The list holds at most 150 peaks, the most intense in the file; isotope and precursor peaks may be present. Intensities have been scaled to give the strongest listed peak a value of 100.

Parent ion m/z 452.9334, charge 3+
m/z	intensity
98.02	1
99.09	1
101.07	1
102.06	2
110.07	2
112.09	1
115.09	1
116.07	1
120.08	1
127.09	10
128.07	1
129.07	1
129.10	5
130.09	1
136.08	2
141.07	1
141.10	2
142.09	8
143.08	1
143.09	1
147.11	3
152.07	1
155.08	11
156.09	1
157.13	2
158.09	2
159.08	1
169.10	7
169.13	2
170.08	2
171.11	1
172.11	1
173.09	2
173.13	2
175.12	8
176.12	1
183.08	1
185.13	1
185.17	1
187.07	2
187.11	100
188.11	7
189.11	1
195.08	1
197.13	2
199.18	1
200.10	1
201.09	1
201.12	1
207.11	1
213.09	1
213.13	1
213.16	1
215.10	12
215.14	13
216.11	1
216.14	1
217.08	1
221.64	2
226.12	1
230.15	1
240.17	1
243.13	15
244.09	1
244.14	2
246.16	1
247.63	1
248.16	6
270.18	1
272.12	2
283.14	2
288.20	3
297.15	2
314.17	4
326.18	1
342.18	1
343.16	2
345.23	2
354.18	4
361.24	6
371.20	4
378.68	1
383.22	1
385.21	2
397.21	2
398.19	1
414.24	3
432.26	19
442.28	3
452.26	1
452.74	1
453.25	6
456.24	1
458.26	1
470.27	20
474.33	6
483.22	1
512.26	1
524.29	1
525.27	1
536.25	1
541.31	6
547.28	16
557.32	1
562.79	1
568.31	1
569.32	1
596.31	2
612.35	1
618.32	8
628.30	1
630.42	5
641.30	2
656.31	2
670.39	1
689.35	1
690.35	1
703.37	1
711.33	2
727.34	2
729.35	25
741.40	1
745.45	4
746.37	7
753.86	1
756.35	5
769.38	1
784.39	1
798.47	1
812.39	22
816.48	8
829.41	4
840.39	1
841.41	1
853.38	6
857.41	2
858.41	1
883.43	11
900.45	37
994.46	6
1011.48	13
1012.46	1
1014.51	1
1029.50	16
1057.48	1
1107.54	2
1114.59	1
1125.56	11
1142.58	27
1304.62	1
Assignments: [(116.07, "y2-NH3++"), (120.08, "b3-H2O++"), (129.10, "y1-H2O"), (130.09, "y1-NH3"), (147.11, "y1"), (230.15, "y2-H2O"), (248.16, "y2"), (354.18, "b4-NH3"), (361.24, "y3"), (371.20, "b4"), (442.28, "a5"), (470.27, "b5"), (474.33, "y4"), (524.29, "b6-NH3"), (541.31, "b6"), (612.35, "b7"), (630.42, "y6"), (745.45, "y7"), (784.39, "b9"), (798.47, "y8-H2O"), (816.48, "y8")]
Rank 1: KAGNVAADGVIITK
Confidence in the match: 90%
Precursor error: +0.8 ppm; Intensity explained: 13%; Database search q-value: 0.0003; Order taken from the database: K1-N4

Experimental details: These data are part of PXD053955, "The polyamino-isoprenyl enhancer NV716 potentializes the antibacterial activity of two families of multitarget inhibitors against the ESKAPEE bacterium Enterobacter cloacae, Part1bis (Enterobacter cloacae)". The sample comes from Enterobacter cloacae. Sample conditions: strain: ATCC 23355; material: cell lysate; extract: streptavidin enrichment of click-labelled proteins. Cleavage enzyme: trypsin. Spectrometer: Q Exactive Plus. Fragments with a clear isotope pattern were recalculated as singly charged ions.